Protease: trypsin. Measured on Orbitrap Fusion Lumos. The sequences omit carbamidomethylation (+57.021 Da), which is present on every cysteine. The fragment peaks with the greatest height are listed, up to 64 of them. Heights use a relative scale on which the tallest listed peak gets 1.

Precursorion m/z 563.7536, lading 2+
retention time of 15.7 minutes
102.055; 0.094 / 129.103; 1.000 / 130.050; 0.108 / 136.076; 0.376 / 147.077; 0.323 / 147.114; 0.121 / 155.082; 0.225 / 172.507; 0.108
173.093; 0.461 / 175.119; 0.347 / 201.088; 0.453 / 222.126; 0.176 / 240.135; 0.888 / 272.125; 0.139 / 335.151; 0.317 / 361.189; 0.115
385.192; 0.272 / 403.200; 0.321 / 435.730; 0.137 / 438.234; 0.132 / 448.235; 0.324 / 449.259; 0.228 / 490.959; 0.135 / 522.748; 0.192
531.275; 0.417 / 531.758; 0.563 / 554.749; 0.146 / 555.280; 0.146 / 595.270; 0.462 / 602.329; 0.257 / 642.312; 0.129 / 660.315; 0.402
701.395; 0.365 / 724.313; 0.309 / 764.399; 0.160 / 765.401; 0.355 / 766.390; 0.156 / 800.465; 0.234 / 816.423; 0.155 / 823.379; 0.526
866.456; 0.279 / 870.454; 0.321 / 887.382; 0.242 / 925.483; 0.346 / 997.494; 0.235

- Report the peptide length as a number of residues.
  Its length is 8 residues.

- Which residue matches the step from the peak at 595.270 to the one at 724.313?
  For a gap of 129.043, the match is glutamate (E), with residue mass 129.043.

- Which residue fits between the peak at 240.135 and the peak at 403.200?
  The residue mass of tyrosine (Y) is 163.063, which matches the gap of 163.065.

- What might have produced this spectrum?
  - [-17.0265]-QKYEM[+15.9949]LCR [99%]

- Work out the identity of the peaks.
  * 175.12 = y1 +R
* 335.15 = y2 +C
* 448.24 = y3 +L
* 595.27 = y4 +M[+15.9949]
* 724.31 = y5 +E
* 887.38 = y6 +Y
* 240.14 = b2 +[-17.0265]-QK
* 403.20 = b3 +Y
* 531.28 = y4-CH4SO
* 660.32 = y5-CH4SO
* 823.38 = y6-CH4SO
* 222.13 = b2-H2O
* 385.19 = b3-H2O
* 531.76 = precursor-CH4SO^2
* 554.75 = precursor-H2O^2
* 102.06 = E immonium
* 136.08 = Y immonium

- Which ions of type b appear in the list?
  b2 and b3.